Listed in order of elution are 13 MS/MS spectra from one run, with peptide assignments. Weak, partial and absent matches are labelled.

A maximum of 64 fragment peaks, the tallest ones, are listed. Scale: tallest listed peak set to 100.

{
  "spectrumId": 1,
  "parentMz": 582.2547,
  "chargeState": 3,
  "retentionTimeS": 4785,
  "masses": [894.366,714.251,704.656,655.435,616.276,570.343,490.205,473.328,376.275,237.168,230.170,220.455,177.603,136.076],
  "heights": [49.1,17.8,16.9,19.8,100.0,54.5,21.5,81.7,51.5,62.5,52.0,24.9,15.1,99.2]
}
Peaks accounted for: 136.076 imm Y, 230.170 cleaved tag, 237.168 y2²⁺, 376.275 y1, 473.328 y2, 616.276 b4-H3PO4, 655.435 y4-H3PO4, 714.251 b4, 894.366 b6-H3PO4
Best candidate: [TMT6plex]-SDS[Phospho]DYDLS[Phospho]PK[TMT6plex], probability 55% / [TMT6plex]-S[Phospho]DSDYDLS[Phospho]PK[TMT6plex], probability 35%
Neutral mass: 1743.742 Da

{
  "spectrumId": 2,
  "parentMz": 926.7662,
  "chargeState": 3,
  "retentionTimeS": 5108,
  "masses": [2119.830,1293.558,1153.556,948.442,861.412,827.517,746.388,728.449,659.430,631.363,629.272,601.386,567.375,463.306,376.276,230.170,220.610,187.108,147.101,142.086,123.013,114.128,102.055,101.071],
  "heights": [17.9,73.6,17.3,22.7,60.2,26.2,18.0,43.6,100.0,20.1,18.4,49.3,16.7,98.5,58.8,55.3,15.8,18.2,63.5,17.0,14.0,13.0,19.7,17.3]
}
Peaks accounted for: 101.071 imm Q, 102.055 imm E, 187.108 int. VS, 230.170 cleaved tag, 376.276 y1, 463.306 y2, 631.363 b4, 659.430 y4, 728.449 y5-H3PO4, 746.388 b5, 827.517 y6-H3PO4, 861.412 b6, 948.442 b7, 1153.556 y8-H2O, 1293.558 b10, 2119.830 b17
Best candidate: [TMT6plex]-SNSLDDSTEDVQSMDVS[Phospho]PVSK[TMT6plex], probability 99%
PTMs: a TMT 6/10/11-plex tag on the N-terminus, phosphorylation on S17 and a TMT 6/10/11-plex tag on K21
Neutral mass: 2777.277 Da

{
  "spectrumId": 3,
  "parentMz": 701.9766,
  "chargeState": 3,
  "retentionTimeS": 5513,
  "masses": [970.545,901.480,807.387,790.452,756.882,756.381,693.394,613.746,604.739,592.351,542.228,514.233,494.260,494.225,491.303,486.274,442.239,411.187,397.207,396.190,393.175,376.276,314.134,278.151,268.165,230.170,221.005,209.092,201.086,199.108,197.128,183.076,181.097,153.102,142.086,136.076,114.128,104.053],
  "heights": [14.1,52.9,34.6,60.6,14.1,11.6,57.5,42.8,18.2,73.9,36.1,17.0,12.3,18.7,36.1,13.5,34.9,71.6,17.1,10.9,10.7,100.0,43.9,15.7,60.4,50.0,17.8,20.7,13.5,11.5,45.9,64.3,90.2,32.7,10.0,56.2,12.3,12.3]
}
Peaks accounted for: 104.053 imm M, 183.076 b2-H2O, 201.086 b2, 230.170 cleaved tag, 314.134 int. PTD, 376.276 y1, 397.207 b4-H3PO4, 411.187 int. PPTD, 491.303 y2, 494.260 b5-H3PO4, 542.228 int. PPTDM, 592.351 y3, 693.394 y4, 756.381 y12-H3PO4²⁺, 756.882 y12-H3PO4²⁺ isotope, 790.452 y5, 807.387 b8-H3PO4, 970.545 y7-H3PO4
Best candidate: [Acetyl]-SALT[Phospho]PPTDMPT[Phospho]PTTDK[TMT6plex], probability 95%
PTMs: acetylation on the N-terminus, phosphorylation on T4, phosphorylation on T11 and a TMT 6/10/11-plex tag on K16
Neutral mass: 2102.908 Da

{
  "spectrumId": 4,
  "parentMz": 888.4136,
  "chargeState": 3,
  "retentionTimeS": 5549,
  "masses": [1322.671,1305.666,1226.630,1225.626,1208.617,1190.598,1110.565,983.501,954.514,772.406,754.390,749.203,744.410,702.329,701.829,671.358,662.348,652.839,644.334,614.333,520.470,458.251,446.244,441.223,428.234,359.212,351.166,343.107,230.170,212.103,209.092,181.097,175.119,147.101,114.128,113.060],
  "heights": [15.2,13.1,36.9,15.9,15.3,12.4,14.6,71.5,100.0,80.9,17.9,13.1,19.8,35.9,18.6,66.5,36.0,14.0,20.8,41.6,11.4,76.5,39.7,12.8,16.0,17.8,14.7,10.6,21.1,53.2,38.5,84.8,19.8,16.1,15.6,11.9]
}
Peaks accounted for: 175.119 y1, 212.103 int. PN, 230.170 cleaved tag, 359.212 b1, 428.234 b2-H2O, 441.223 y3-NH3, 446.244 b2, 458.251 y3, 614.333 b4, 652.839 y13-H3PO4²⁺, 671.358 b5, 701.829 y13²⁺, 744.410 a6, 754.390 b6-H2O, 772.406 b6, 954.514 y9, 983.501 b8, 1110.565 y11-H3PO4
Best candidate: [TMT6plex]-ESPAGTPNPT[Phospho]PPSS[Phospho]PSVGGVPWR, probability 75% / [TMT6plex]-ESPAGTPNPT[Phospho]PPS[Phospho]SPSVGGVPWR, probability 15%
Neutral mass: 2662.219 Da

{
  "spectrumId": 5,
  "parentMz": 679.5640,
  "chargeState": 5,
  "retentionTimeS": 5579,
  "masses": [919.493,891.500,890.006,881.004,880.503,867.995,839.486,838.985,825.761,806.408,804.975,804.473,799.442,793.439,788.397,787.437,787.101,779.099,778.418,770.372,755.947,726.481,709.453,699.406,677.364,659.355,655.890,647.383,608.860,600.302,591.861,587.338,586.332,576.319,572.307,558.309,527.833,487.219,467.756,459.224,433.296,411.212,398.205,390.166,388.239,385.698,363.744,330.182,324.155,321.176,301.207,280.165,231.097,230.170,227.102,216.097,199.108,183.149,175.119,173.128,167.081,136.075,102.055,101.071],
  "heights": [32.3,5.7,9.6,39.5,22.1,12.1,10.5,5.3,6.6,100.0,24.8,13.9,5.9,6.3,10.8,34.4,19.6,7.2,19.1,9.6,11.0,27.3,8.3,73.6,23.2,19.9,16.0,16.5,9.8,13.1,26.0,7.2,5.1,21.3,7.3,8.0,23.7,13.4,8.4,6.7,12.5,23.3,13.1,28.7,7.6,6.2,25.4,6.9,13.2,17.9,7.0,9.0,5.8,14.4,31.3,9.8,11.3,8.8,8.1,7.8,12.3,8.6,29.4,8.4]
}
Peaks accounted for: 101.071 imm Q, 102.055 imm E, 136.075 imm Y, 175.119 y1, 199.108 int. PE-CO, 216.097 int. SQ, 227.102 int. PE, 230.170 cleaved tag, 231.097 int. TE, 301.207 b1, 324.155 int. PPE, 363.744 y4²⁺, 388.239 b2, 390.166 int. PEY, 487.219 int. PPEY, 527.833 y7²⁺, 558.309 b4-H2O, 576.319 b4, 591.861 y8²⁺, 600.302 int. PPEYL, 647.383 y9-NH3²⁺, 655.890 y9²⁺, 659.355 b5-H2O, 677.364 b5, 699.406 y10²⁺, 709.453 y4-NH3, 726.481 y4, 755.947 y11²⁺, 778.418 a6, 788.397 b6-H2O, 804.473 y12²⁺, 804.975 y12²⁺ isotope, 806.408 b6, 825.761 y19³⁺, 838.985 y13-H3PO4²⁺, 839.486 y13-H3PO4²⁺ isotope, 891.500 a7, 919.493 b7
Best candidate: [TMT6plex]-ASSTTELPPEYLTS[Phospho]PLSQQSQLPPK[TMT6plex]R, probability 85%
PTMs: a TMT 6/10/11-plex tag on the N-terminus, phosphorylation on S14 and a TMT 6/10/11-plex tag on K25
Neutral mass: 3392.784 Da

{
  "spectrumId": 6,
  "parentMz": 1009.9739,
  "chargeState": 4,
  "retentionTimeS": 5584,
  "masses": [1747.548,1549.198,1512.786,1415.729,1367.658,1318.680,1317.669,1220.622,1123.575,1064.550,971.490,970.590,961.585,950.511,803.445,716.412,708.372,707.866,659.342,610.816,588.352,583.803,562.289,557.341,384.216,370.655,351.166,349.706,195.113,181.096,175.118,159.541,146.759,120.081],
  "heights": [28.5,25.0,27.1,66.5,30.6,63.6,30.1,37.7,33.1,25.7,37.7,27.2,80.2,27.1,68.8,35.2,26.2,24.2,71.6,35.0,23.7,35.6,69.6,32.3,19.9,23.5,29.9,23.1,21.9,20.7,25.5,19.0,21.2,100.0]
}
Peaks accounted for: 120.081 imm F, 175.118 y1, 195.113 int. PP, 557.341 y5, 562.289 y10²⁺, 588.352 b4, 610.816 y11²⁺, 659.342 y12²⁺, 707.866 y13²⁺, 708.372 y13²⁺ isotope, 716.412 b5, 803.445 b6, 950.511 b7, 1064.550 b8, 1123.575 y10, 1220.622 y11, 1317.669 y12, 1367.658 b11
Best candidate: [TMT6plex]-TLGSQSFNTSDSTMLT[Phospho]PPSS[Phospho]PPPPPPPNEEPATLR, probability 35% / [TMT6plex]-TLGSQSFNTSDSTMLTPPS[Phospho]S[Phospho]PPPPPPPNEEPATLR, probability 15% / [TMT6plex]-TLGSQSFNTSDS[Phospho]TMLTPPSS[Phospho]PPPPPPPNEEPATLR, probability 10% / [TMT6plex]-TLGSQSFNTSDST[Phospho]MLTPPSS[Phospho]PPPPPPPNEEPATLR, probability 5%
Neutral mass: 4035.866 Da

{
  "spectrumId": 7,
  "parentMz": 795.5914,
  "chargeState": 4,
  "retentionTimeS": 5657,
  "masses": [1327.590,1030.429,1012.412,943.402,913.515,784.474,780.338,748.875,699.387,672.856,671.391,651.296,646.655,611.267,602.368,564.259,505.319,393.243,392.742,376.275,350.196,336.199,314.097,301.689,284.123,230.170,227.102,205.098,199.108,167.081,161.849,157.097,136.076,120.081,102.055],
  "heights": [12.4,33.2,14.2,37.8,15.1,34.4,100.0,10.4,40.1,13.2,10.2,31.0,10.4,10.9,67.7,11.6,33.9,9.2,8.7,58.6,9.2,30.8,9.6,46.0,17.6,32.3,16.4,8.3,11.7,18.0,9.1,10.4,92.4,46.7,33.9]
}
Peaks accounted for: 102.055 imm E, 120.081 imm F, 136.076 imm Y, 199.108 int. PE-CO, 205.098 int. GF, 227.102 int. PE, 230.170 cleaved tag, 284.123 int. PEG, 301.689 y3²⁺, 336.199 y4-H3PO4²⁺, 376.275 y1, 392.742 y5-H3PO4²⁺, 505.319 y2, 564.259 b3, 602.368 y3, 651.296 b4, 671.391 y4-H3PO4, 780.338 b5, 784.474 y5-H3PO4, 913.515 y6-H3PO4, 943.402 b6, 1012.412 b7-H2O, 1030.429 b7, 1327.590 b10
Best candidate: [TMT6plex]-SSC[Carbamidomethyl]SEYSPSIES[Phospho]DPEGFEIS[Phospho]PEK[TMT6plex], probability 70% / [TMT6plex]-SSC[Carbamidomethyl]SEYSPS[Phospho]IESDPEGFEIS[Phospho]PEK[TMT6plex], probability 25%
Neutral mass: 3178.336 Da

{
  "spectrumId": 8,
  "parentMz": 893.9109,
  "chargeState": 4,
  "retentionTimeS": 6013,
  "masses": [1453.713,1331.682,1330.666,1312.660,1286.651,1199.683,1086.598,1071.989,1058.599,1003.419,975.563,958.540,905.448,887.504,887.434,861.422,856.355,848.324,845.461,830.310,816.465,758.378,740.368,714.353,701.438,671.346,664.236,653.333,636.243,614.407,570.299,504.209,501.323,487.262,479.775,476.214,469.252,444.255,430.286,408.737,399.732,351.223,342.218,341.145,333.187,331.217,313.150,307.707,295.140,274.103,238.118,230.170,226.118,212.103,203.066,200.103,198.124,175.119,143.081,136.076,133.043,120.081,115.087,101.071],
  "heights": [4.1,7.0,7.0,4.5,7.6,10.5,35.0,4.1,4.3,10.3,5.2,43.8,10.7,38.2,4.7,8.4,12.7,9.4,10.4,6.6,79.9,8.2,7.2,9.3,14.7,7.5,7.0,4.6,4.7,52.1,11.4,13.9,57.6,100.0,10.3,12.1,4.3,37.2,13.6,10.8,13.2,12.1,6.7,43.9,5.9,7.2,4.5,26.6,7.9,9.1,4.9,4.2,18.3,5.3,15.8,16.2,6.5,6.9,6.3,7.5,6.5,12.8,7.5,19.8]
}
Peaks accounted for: 101.071 imm Q, 115.087 int. AA-CO, 120.081 imm F, 133.043 imm C(cam), 136.076 imm Y, 143.081 int. AA, 175.119 y1, 198.124 int. PQ-CO, 200.103 int. AQ, 203.066 int. SD, 212.103 int. PGG, 226.118 int. PQ, 230.170 cleaved tag, 274.103 int. SDA, 313.150 int. PGGT, 331.217 b1, 333.187 y3, 341.145 int. PQD, 430.286 b2, 469.252 y5-H2O, 487.262 y5, 501.323 b3, 504.209 int. PQDY, 570.299 y6-H3PO4, 614.407 b4, 664.236 int. PQDYC[Carbamidomethyl], 671.346 y7-H3PO4, 701.438 b5, 758.378 y8-H3PO4, 816.465 b6, 856.355 y8, 887.504 b7, 905.448 y9-H3PO4, 958.540 b8, 1003.419 y9, 1058.599 a9, 1086.598 b9, 1199.683 b10, 1330.666 y14-H3PO4
Best candidate: [TMT6plex]-TVAISDAAQLPQDYC[Carbamidomethyl]TT[Phospho]PGGTLFSTT[Phospho]PGGTR, probability 60% / [TMT6plex]-TVAISDAAQLPQDY[Phospho]C[Carbamidomethyl]TTPGGTLFSTT[Phospho]PGGTR, probability 20% / [TMT6plex]-TVAISDAAQLPQDYC[Carbamidomethyl]T[Phospho]TPGGTLFSTT[Phospho]PGGTR, probability 10%
Neutral mass: 3571.614 Da

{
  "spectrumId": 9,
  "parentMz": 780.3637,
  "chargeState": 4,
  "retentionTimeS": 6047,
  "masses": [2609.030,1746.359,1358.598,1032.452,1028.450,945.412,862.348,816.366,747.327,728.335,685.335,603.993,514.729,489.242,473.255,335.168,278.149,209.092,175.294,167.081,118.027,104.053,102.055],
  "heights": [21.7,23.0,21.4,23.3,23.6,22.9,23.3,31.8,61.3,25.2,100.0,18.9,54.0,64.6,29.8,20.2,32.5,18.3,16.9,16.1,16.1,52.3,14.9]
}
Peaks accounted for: 102.055 imm E, 104.053 imm M, 473.255 b3, 489.242 y5, 685.335 b5, 728.335 y15²⁺, 747.327 y7, 816.366 b6, 862.348 y8, 945.412 b7, 1028.450 b8-H3PO4, 1032.452 y10, 1358.598 y14
Best candidate: [TMT6plex]-GGEPDMET[Phospho]LILTPPPGTAGLDEEGEAGR, probability 65% / [TMT6plex]-GGEPDMETLILT[Phospho]PPPGTAGLDEEGEAGR, probability 25%
Neutral mass: 3117.426 Da

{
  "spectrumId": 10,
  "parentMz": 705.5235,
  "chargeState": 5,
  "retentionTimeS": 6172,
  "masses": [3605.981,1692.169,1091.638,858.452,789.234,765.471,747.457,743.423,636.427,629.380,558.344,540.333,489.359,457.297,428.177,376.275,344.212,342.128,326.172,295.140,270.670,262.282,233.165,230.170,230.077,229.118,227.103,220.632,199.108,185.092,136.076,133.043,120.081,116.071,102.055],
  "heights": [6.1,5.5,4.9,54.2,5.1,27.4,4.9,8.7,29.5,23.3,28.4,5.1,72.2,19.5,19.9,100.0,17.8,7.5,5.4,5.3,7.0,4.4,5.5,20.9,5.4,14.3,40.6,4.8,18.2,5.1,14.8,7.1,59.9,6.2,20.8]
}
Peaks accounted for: 102.055 imm E, 120.081 imm F, 133.043 imm C(cam), 136.076 imm Y, 199.108 int. PE-CO, 227.103 int. PE, 229.118 int. EV, 230.077 int. ND, 230.170 cleaved tag, 326.172 int. PEV, 342.128 int. EDP, 344.212 b1, 376.275 y1, 457.297 b2, 489.359 y2, 540.333 b3-H2O, 558.344 b3, 629.380 b4, 636.427 y3, 743.423 b5, 747.457 y4-H2O, 765.471 y4, 858.452 b6
Best candidate: [TMT6plex]-NLTANDPS[Phospho]QDYVASDC[Carbamidomethyl]EEDPEVEFLK[TMT6plex], probability 55% / [TMT6plex]-NLTANDPSQDYVAS[Phospho]DC[Carbamidomethyl]EEDPEVEFLK[TMT6plex], probability 30% / [TMT6plex]-NLTANDPSQDY[Phospho]VASDC[Carbamidomethyl]EEDPEVEFLK[TMT6plex], probability 5%
Neutral mass: 3522.581 Da

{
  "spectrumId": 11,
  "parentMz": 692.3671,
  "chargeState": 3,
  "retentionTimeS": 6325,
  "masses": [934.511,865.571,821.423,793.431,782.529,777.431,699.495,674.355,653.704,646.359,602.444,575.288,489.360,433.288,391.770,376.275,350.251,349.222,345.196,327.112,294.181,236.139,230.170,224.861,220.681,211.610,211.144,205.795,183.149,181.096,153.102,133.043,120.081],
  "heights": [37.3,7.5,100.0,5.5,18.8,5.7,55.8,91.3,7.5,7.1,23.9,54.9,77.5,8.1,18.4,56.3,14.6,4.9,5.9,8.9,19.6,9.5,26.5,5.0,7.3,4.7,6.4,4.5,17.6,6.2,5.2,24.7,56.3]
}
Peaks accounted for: 120.081 imm F, 133.043 imm C(cam), 183.149 int. PL-CO, 211.144 int. PL, 230.170 cleaved tag, 345.196 b1, 350.251 y4²⁺, 376.275 y1, 391.770 y5-H3PO4²⁺, 489.360 y2, 575.288 b3, 602.444 y3, 646.359 a4, 674.355 b4, 699.495 y4, 782.529 y5-H3PO4, 793.431 a5, 821.423 b5, 934.511 b6
Best candidate: [TMT6plex]-DTEVFIC[Carbamidomethyl]TT[Phospho]PLLK[TMT6plex], probability 98%
PTMs: a TMT 6/10/11-plex tag on the N-terminus, carbamidomethylation on C7, phosphorylation on T9 and a TMT 6/10/11-plex tag on K13
Neutral mass: 2074.079 Da

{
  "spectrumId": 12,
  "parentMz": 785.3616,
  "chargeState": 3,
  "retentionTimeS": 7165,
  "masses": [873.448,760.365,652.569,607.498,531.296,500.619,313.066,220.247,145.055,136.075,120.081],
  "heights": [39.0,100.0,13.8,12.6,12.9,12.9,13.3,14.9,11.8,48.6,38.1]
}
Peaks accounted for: 120.081 imm F, 136.075 imm Y, 531.296 b3, 760.365 b5, 873.448 b6
Best candidate: [TMT6plex]-ATENDIYNFFS[Phospho]PLNPM[Oxidation]R, probability 45% / [TMT6plex]-ATENDIY[Phospho]NFFSPLNPM[Oxidation]R, probability 15%
Neutral mass: 2353.063 Da

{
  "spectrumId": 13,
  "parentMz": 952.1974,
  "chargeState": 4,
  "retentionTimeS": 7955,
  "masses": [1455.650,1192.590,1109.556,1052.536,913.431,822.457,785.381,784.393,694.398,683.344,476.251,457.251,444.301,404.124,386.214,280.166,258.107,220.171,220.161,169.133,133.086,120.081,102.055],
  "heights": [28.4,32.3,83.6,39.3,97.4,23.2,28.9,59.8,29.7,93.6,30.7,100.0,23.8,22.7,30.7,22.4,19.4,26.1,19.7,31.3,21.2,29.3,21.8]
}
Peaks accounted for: 102.055 imm E, 120.081 imm F, 258.107 int. QE, 386.214 y3, 404.124 int. C[Carbamidomethyl]EN, 444.301 b2, 457.251 y4, 683.344 y6, 694.398 b4, 784.393 y7, 822.457 b5, 913.431 y8, 1052.536 b7, 1109.556 y10, 1192.590 y11-H3PO4, 1455.650 b10
Best candidate: [TMT6plex]-LTYSQETC[Carbamidomethyl]ENLQEMLGELFT[Phospho]PVETPEAPNR, probability 90%
PTMs: a TMT 6/10/11-plex tag on the N-terminus, carbamidomethylation on C8 and phosphorylation on T20
Neutral mass: 3804.760 Da

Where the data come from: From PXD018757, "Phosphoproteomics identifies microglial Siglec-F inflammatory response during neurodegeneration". The sample was sourced from Mus musculus. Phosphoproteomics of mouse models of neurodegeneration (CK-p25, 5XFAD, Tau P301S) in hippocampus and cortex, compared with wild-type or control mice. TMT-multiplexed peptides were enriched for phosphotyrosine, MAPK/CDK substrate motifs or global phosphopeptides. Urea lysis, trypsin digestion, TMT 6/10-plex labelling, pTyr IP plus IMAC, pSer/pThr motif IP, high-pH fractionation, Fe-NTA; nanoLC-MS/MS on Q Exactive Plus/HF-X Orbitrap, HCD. Sample conditions: method: TMT labelled, phosphopeptide enrichment, LC-MS/MS. Digested with trypsin. Fragmentation was done with HCD.